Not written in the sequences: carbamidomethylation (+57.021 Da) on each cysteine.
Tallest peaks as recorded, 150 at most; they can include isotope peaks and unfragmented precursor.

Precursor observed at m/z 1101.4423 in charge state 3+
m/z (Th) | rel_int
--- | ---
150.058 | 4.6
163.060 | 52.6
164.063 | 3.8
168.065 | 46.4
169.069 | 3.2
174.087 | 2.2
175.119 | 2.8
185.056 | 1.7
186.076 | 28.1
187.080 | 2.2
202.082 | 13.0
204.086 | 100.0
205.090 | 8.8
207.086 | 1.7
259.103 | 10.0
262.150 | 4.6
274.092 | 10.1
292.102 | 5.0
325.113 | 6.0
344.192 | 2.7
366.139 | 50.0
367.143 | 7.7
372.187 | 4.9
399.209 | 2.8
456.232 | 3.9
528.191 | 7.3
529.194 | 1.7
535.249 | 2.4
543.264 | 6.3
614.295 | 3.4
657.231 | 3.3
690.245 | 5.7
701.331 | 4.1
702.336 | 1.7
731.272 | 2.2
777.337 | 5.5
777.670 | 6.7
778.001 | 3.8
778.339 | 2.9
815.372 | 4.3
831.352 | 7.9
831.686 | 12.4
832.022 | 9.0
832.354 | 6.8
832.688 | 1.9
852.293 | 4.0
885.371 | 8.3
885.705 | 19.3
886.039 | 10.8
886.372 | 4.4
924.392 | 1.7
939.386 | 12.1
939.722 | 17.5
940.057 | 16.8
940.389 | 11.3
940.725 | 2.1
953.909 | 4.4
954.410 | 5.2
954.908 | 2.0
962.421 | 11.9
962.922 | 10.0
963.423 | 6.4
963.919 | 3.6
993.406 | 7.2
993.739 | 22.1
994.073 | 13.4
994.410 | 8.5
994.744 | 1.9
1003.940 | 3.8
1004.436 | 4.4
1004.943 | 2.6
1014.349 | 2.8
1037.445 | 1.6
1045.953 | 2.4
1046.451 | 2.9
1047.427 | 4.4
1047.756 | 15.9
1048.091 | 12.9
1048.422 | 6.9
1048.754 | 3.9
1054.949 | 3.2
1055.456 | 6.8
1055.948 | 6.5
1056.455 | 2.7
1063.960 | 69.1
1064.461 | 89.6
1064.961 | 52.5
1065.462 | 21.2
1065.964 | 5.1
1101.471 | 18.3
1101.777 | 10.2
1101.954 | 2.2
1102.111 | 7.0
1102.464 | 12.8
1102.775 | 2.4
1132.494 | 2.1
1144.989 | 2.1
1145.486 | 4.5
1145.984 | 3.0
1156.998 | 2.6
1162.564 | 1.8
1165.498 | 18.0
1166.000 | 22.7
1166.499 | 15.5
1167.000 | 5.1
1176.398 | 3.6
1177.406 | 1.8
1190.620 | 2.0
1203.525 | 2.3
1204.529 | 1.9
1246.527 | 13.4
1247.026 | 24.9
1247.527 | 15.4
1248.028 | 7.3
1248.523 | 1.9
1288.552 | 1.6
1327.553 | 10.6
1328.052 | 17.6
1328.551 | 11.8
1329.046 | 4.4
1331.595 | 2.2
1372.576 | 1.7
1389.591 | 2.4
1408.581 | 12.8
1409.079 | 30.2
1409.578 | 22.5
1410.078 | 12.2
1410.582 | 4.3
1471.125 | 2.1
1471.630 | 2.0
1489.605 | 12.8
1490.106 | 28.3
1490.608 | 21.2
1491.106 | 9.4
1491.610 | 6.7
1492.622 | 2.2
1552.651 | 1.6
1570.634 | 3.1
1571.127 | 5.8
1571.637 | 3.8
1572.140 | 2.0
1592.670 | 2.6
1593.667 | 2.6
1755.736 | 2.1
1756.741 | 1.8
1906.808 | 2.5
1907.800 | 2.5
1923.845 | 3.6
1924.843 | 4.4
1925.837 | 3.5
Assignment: NSGLYTCQANNSASGHSR carrying about 1378 Da of N-glycan of unsettled composition
P(correct): 0.90
Identified fragments: 204.086 is HexNAc oxonium, 1064.461 is Y1++ M+1, 1063.960 is Y1++, 1064.961 is Y1++ M+2, 366.139 is HexHexNAc oxonium, 168.065 is HexNAc-2H2O oxonium, 1409.079 is Y5++ M+1, 186.076 is HexNAc-H2O oxonium, 1247.026 is Y3++ M+1, 1166.000 is Y2++ M+1, 1409.578 is Y5++ M+2, 1065.462 is Y1++ M+3, 885.705 is Y4+++ M+1, 1165.498 is Y2++, 1328.052 is Y4++ M+1, 939.722 is Y5+++ M+1, 940.057 is Y5+++ M+2, 1166.499 is Y2++ M+2, 1247.527 is Y3++ M+2, 1246.527 is Y3++, 202.082 is b2, 1408.581 is Y5++, 831.686 is Y3+++ M+1, 1410.078 is Y5++ M+3, 939.386 is Y5+++, 962.421 is Y0++, 1328.551 is Y4++ M+2, 940.389 is Y5+++ M+3, 886.039 is Y4+++ M+2, 1327.553 is Y4++, 259.103 is b3, 962.922 is Y0++ M+1, 832.022 is Y3+++ M+2, 205.090 is HexNAc oxonium M+1, 885.371 is Y4+++, 831.352 is Y3+++, 367.143 is HexHexNAc oxonium M+1, 1248.028 is Y3++ M+3, 528.191 is Hex2HexNAc oxonium, 832.354 is Y3+++ M+3, 777.670 is Y2+++ M+1, 963.423 is Y0++ M+2, 543.264 is y5, 777.337 is Y2+++, 1167.000 is Y2++ M+3, 372.187 is b4, 262.150 is y2, 886.372 is Y4+++ M+3, 1924.843 is Y0 M+1, 1329.046 is Y4++ M+3, 815.372 is y8, 701.331 is y7, 456.232 is y4, 778.001 is Y2+++ M+2, 963.919 is Y0++ M+3, 1923.845 is Y0, 1925.837 is Y0 M+2, 614.295 is y6, 169.069 is HexNAc-2H2O oxonium M+1, 778.339 is Y2+++ M+3, 175.119 is y1, 399.209 is y3, 344.192 is a4, 535.249 is b5, 1389.591 is y13, 174.087 is a2, 187.080 is HexNAc-H2O oxonium M+1, 702.336 is y7 M+1, 529.194 is Hex2HexNAc oxonium M+1, 1372.576 is y13-NH3, 185.056 is b2-NH3, 924.392 is b8, 1552.651 is y14, 1288.552 is y12

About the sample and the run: Digestion was done with trypsin. The spectra were recorded with HCD fragmentation.